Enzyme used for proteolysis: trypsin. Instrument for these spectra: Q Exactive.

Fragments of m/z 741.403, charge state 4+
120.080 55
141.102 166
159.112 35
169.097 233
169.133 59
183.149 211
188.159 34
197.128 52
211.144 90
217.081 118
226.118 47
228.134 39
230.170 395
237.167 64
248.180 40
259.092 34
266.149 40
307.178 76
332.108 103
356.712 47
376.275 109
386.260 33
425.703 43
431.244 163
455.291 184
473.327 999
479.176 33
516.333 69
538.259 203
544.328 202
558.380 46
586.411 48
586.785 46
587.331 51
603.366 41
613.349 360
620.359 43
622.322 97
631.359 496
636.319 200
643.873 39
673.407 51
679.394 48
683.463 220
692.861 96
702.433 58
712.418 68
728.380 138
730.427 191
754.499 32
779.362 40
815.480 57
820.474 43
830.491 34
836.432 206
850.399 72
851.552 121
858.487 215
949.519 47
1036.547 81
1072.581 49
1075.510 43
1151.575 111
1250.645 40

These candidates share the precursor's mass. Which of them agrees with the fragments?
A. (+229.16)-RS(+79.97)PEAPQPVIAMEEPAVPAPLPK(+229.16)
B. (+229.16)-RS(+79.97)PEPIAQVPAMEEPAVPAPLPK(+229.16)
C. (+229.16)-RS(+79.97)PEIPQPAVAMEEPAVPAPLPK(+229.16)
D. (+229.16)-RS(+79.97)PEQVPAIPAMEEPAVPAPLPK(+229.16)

(+229.16)-RS(+79.97)PEAPQPVIAMEEPAVPAPLPK(+229.16), labeled A. Count of matched b and y ions: 16 for A, 10 for B, 10 for C and 10 for D.

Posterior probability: 0.99
Explained peaks:
* 376.275 = y1+
* 473.327 = y2+
* 237.167 = y2++
* 586.411 = y3+
* 683.463 = y4+
* 754.499 = y5+
* 851.552 = y6+
* 779.362 = b4+
* 850.399 = b5+
* 425.703 = b5++
* 1075.510 = b7+
* 538.259 = b7++
* 586.785 = b8++
* 636.319 = b9++
* 692.861 = b10++
* 728.380 = b11++
* 455.291 = b2-H3PO4+
* 587.331 = b9-H3PO4++
* 643.873 = b10-H3PO4++
* 679.394 = b11-H3PO4++
* 622.322 = a3+
* 266.149 = int PAP
* 230.170 = tag ion